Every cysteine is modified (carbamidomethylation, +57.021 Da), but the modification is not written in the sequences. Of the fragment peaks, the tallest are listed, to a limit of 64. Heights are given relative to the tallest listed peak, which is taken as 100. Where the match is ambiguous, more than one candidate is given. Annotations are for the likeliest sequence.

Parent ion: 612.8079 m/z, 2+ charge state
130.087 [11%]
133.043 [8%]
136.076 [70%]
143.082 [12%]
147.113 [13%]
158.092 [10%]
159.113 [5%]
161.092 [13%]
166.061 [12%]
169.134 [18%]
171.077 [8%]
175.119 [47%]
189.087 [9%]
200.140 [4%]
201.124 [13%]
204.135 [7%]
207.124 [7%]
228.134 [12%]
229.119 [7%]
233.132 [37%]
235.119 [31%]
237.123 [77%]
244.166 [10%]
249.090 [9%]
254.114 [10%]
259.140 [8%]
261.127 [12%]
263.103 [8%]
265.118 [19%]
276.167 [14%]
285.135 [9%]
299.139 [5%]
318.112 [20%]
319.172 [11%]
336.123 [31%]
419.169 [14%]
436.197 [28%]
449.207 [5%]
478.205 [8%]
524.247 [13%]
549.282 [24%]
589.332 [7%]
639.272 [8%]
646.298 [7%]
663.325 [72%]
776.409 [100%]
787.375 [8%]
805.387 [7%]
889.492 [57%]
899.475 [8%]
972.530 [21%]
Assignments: 175.119 -> y1 +R, 276.167 -> y2 +T, 436.197 -> y3 +C, 549.282 -> y4 +L, 663.325 -> y5 +N, 776.409 -> y6 +L, 889.492 -> y7 +I, 189.087 -> b2 +ST, 336.123 -> b3 +M(+15.99), 449.207 -> b4 +I, 158.092 -> y1-NH3, 259.140 -> y2-NH3, 419.169 -> y3-NH3, 646.298 -> y5-NH3, 972.530 -> y8-CH4SO, 171.077 -> b2-H2O, 318.112 -> b3-H2O, 161.092 -> a2, 200.140 -> internal-LN-CO, 228.134 -> internal-LN, 233.132 -> internal-M(+15.99)I-CO, 249.090 -> internal-TM(+15.99), 261.127 -> internal-M(+15.99)I, 133.043 -> immonium C(cam)
Interpretation: STM(+15.99)ILNLCTR, 0.99
Elemental formula: C49H89N15O17S2
Calculated mass: 1223.6002 Da
Mass error: +0.8 ppm
Matched intensity: 58%
Backbone bonds with an ion: 8 of 9
Protein: Complement C3 (C3, A0A9L0RG95)
Location: 1455-1464
Order not shown by the fragments: S1-T2

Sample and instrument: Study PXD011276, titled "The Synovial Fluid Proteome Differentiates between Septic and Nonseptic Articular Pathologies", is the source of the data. The sample comes from Equus caballus. The sample: material: synovial fluid; health: healthy; collection: post mortem, abattoir; extract: ProteoMiner low-abundance protein enrichment, on-bead tryptic digest. Enzyme: trypsin. The peptides were measured on Q Exactive.